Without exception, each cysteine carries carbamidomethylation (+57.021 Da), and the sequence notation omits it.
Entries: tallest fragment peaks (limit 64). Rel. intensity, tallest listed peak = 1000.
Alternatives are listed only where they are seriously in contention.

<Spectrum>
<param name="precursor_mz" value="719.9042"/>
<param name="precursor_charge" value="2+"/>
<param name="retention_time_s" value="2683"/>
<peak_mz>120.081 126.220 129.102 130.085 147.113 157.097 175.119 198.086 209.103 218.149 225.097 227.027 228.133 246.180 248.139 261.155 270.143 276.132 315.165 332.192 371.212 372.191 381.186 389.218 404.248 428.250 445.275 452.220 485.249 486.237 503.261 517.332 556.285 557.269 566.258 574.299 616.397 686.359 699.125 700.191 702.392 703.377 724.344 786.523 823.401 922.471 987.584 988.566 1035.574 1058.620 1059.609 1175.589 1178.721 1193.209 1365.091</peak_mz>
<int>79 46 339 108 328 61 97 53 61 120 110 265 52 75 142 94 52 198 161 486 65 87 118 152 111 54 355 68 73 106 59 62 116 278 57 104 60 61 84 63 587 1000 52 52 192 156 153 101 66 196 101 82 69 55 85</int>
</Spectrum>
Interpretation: [+43.0058]-LSHANSAVVLSAVK
Reliability: favoured
Marked peaks: 129.102 [a1], 147.113 [y1], 1058.620 [y11], 823.401 [b8], 922.471 [b9], 987.584 [y10], 381.186 [b3], 404.248 [y4], 130.085 [y1-NH3], 246.180 [y2], 452.220 [b4], 1035.574 [b10], 517.332 [y5], 157.097 [b1], 616.397 [y6], 566.258 [b5], 786.523 [y8], 724.344 [b7]

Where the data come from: The sample was obtained from Homo sapiens. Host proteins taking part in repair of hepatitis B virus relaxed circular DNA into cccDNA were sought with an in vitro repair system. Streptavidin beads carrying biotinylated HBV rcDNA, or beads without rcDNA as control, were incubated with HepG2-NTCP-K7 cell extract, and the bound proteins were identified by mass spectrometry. The sample: strain: HepG2-NTCP-K7; material: cell extract; time: 5 min; extract: streptavidin bead pull-down, urea elution. For digestion, trypsin was used. The instrument was Orbitrap Exploris 480, and the fragmentation method was HCD.